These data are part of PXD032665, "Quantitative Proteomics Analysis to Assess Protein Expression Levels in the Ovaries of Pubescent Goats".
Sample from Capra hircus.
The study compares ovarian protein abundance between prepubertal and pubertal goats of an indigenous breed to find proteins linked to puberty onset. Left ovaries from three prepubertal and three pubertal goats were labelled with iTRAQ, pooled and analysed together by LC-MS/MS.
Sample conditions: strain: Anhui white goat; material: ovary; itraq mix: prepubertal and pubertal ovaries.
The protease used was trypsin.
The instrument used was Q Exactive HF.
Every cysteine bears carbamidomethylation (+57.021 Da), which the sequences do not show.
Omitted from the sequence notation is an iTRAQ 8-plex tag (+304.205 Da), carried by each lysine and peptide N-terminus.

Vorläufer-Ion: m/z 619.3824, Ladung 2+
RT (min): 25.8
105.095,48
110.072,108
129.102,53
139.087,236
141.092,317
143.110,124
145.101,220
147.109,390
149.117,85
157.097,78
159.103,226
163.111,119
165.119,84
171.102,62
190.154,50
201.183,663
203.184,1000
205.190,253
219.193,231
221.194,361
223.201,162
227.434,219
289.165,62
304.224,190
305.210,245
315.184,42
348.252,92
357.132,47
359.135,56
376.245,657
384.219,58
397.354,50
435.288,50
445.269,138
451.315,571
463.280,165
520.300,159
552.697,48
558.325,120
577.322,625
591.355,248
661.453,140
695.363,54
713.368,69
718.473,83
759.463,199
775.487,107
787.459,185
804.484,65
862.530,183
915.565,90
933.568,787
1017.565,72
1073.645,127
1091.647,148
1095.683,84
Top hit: ASGGPLK (prob. 0.90)
Modified residues: only the fixed ones
Formula: C41[13C]14H96N14[15N]2O15
Calculated mass: 1236.7651 Da
Share of listed intensity explained: 32%
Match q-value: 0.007
Measured neutral mass: 1236.750 Da
Labelled peaks: y1 +K 451.315, y3 +PL 661.453, y4 +G 718.473, y5 +G 775.487, y6 +S 862.530, b1 +A 376.245, b2 +S 463.280, b3 +G 520.300, b4 +G 577.322, b6 +PL 787.459, b2-H2O 445.269, a1 348.252, a2 435.288, a6 759.463, whole tag 305.210